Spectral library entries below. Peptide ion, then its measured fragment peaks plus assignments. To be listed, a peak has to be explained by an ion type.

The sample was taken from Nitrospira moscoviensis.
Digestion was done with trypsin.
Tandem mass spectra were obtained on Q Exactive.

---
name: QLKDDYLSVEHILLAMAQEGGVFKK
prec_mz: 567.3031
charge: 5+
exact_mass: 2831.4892
mz_values: [199.180, 200.101, 201.123, 203.084, 214.117, 214.154, 227.174, 244.128, 251.149, 257.196, 258.107, 267.108, 275.206, 276.170, 291.646, 318.196, 353.218, 361.185, 373.713, 380.192, 422.274, 429.231, 437.743, 438.236, 453.209, 468.245, 482.266, 493.279, 522.218, 547.786, 548.285, 578.365, 582.287, 583.271, 600.296, 635.386, 655.821, 656.314, 664.833, 665.329, 712.366, 712.860, 721.371, 721.870, 745.347, 763.357, 764.433, 768.897, 769.402, 777.912, 778.409, 825.447, 825.950, 834.448, 860.961, 874.476, 875.460, 892.483, 963.525, 1094.559, 1165.598, 1173.572]
intensity_values: [22, 26, 11, 20, 17, 11, 17, 9, 9, 9, 9, 18, 32, 56, 10, 15, 10, 12, 15, 15, 40, 8, 10, 30, 30, 20, 21, 10, 17, 10, 12, 16, 17, 45, 13, 100, 20, 36, 9, 10, 15, 26, 13, 16, 21, 41, 95, 28, 32, 10, 14, 19, 31, 16, 28, 12, 49, 21, 40, 16, 15, 9]
annotation: ["int(IL-CO)", "int(AQ)", "int(LS)", "int(AM)", "int(GGV)", "a2", "int(IL)", "int(KD)", "int(HI)", "y2-H2O", "int(QE)", "int(EH)", "y2", "int(FK)", "b5-H2O++", "y6++", "b3-NH3", "int(GGVF)", "y7-H2O++", "int(EHI)", "y3", "int(LSVE)", "y8-H2O++", "y8-NH3++", "int(SVEH)", "b4-NH3", "y9++", "int(EHIL)", "int(KDDY)", "y10++", "y10++ isotope", "y5", "b5-H2O", "b5-NH3", "b5", "y6", "b11-H2O++", "b11-NH3++", "b11++", "b11++ isotope", "b12-H2O++", "b12-NH3++", "b12++", "b12++ isotope", "b6-H2O", "b6", "y7", "b13-H2O++", "b13-NH3++", "b13++", "b13++ isotope", "b14-H2O++", "b14-NH3++", "b14++", "b15-H2O++", "y8-H2O", "y8-NH3", "y8", "y9", "y10", "y11", "b10-H2O"]
Confidence: 99%